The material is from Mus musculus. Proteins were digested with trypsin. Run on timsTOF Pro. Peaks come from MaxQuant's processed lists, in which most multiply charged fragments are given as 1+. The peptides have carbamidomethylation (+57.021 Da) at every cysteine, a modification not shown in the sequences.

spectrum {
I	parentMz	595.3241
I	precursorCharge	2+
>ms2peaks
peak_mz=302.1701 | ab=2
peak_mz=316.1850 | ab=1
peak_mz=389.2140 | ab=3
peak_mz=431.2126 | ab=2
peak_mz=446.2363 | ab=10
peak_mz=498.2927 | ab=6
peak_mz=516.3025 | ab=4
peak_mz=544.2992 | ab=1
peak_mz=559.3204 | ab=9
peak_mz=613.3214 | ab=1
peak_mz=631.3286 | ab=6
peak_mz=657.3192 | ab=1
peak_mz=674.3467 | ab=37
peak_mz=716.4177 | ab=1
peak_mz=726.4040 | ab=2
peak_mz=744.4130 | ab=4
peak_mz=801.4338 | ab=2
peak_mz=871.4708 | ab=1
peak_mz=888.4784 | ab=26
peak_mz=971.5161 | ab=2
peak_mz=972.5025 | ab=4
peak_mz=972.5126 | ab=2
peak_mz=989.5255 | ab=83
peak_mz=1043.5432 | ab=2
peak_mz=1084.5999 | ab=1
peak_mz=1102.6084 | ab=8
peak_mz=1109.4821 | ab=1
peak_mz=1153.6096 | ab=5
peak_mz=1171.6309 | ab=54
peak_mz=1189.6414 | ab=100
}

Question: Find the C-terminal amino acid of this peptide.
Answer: K = lysine.

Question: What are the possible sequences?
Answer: SLTK(hib)DLGGNAK 90%

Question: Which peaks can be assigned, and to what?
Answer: 302.1701 = b3; 316.1850 = TK(hib) internal; 389.2140 = y4; 431.2126 = TK(hib)D internal; 446.2363 = y5; 498.2927 = b4-H2O; 516.3025 = b4; 544.2992 = LTK(hib)D internal; 559.3204 = y6; 613.3214 = b5-H2O; 631.3286 = b5; 657.3192 = y7-NH3; 674.3467 = y7; 716.4177 = a6; 726.4040 = b6-H2O; 744.4130 = b6; 801.4338 = b7; 888.4784 = y8; 971.5161 = y9-H2O; 972.5025 = b9; 972.5126 = y9-H2O 13C; 989.5255 = y9; 1043.5432 = b10; 1084.5999 = y10-H2O; 1102.6084 = y10; 1189.6414 = precursor